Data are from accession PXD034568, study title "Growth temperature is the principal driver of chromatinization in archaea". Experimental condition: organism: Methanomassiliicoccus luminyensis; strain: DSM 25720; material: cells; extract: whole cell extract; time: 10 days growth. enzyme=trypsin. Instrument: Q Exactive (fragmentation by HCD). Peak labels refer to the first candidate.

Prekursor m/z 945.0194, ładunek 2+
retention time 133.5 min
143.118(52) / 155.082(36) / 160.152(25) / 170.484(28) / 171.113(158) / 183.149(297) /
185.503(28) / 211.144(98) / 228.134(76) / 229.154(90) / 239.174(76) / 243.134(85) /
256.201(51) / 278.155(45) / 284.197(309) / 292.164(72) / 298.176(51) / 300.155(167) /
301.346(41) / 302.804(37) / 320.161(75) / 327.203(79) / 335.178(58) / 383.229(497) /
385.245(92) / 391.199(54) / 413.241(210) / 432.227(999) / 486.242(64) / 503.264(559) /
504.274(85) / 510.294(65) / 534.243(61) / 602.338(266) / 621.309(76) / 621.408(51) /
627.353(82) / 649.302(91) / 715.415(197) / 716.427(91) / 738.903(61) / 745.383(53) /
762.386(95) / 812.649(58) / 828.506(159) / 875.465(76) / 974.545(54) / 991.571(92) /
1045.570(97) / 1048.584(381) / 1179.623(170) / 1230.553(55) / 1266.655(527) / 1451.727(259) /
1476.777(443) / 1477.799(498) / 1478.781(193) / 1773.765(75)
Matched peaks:
| m/z | ion |
|---|---|
| 143.118 | a2 |
| 155.082 | internal PG |
| 171.113 | b2 |
| 183.149 | internal PL-CO |
| 211.144 | internal PL |
| 243.134 | internal LE |
| 256.201 | a3 |
| 278.155 | y2 |
| 284.197 | b3 |
| 298.176 | internal PLS |
| 300.155 | internal GLE |
| 335.178 | y3 |
| 385.245 | a4 |
| 413.241 | b4 |
| 432.227 | y4 |
| 486.242 | y5-NH3 |
| 503.264 | y5 |
| 510.294 | b5 |
| 602.338 | y6 |
| 649.302 | internal PLSMGY |
| 715.415 | y7 |
| 738.903 | y14 2+ |
| 828.506 | y8 |
| 974.545 | y9-NH3 |
| 991.571 | y9 |
| 1048.584 | y10 |
| 1179.623 | y11 |
| 1266.655 | y12 |
| 1476.777 | y14 |
Best candidate: LGLEPLSMGYIIVAPGMK
Probability: 99%
PTMs: none
Precursor mass error: +2.1 ppm
Share of listed intensity explained: 65%
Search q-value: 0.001
Neutral mass: 1888.024 Da
Order not fixed by the main ion series: L1-G2, M17-K18